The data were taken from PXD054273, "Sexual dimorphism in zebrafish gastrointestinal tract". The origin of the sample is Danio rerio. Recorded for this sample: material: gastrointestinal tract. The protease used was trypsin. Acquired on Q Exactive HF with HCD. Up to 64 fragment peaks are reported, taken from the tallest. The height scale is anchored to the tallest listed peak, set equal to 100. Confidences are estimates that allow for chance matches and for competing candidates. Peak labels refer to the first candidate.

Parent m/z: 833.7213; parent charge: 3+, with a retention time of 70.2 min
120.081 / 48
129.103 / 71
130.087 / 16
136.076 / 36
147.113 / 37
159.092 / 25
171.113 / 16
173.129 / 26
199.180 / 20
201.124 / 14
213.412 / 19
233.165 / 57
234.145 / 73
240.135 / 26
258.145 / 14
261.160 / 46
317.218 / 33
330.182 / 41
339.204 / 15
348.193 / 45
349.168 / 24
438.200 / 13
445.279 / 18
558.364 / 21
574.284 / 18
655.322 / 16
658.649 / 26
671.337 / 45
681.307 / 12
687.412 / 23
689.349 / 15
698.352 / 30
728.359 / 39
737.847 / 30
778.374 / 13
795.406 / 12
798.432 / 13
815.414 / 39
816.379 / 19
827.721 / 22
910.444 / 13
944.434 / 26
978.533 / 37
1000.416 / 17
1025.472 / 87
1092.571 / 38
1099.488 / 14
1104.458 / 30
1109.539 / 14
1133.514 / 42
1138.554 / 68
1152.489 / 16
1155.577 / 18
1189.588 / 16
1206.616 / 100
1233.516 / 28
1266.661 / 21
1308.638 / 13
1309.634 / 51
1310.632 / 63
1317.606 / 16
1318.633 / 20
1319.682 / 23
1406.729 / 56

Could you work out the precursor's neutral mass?
2498.142 Da, from (m/z − 1.00728) × 3.

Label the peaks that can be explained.
129.103: y1-H2O
130.087: y1-NH3
147.113: y1
159.092: Imm-W
234.145: y2
438.200: int PPQD
574.284: y5
671.337: y6
681.307: y12^2
689.349: b11-H2O^2
698.352: b11^2
728.359: y7
737.847: y13^2
827.721: p-H2O^3
910.444: b7
944.434: y9
1025.472: b8
1104.458: y10
1133.514: b19^2
1138.554: b9
1233.516: y11
1266.661: b10

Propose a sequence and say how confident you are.
1. [-17.0265]-QLWDLRDDLKEC[+57.0215]ESGPPQDSK: 99%

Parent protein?
Myxovirus (Influenza virus) resistance G isoform X1 (mxg, A0A8M3APM4), residues 346 to 366.